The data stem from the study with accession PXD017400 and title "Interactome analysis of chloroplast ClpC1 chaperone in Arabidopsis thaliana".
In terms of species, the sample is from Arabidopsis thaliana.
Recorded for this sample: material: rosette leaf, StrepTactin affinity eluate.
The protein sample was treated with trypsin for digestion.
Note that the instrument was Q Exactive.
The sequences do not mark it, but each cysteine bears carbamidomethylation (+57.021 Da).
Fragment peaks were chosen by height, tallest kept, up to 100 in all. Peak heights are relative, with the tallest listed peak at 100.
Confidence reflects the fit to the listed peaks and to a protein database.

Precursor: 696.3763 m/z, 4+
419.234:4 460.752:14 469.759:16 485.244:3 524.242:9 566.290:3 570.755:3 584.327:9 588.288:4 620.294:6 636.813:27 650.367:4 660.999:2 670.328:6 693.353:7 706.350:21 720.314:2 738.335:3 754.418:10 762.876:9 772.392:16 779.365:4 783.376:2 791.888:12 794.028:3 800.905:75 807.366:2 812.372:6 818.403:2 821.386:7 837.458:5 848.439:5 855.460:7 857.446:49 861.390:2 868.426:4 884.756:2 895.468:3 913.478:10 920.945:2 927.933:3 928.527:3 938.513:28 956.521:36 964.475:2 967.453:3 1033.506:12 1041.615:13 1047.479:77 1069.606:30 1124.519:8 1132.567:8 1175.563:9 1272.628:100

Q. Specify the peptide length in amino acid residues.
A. 26 amino acid residues.

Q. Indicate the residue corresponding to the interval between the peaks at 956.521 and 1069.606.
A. The distance between the peaks is 113.085, which fits the residue mass of leucine or isoleucine (L/I), 113.084.

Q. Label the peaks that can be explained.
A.
706.350  y6
821.386  y7
1047.479  y9
524.242  y9^2
1175.563  y10
588.288  y10^2
1272.628  y11
636.813  y11^2
693.353  y12^2
772.392  y14^2
800.905  y15^2
857.446  y16^2
485.244  b4
754.418  b7
855.460  b8
956.521  b9
1069.606  b10
791.888  y15-H2O^2
848.439  y16-H2O^2
837.458  b8-H2O
419.234  b8-H2O^2
938.513  b9-H2O
469.759  b9-H2O^2
928.527  a9

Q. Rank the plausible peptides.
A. ARQEVLGTTIIGGTIPKPEDAPESFR
Certainty: 99%
Other candidates: none close

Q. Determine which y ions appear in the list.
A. y6, y7, y9, y10, y11, y12, y14, y15 and y16.

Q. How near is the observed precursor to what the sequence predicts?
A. Using the theoretical m/z of 696.3738, one obtains an error of +3.6 ppm.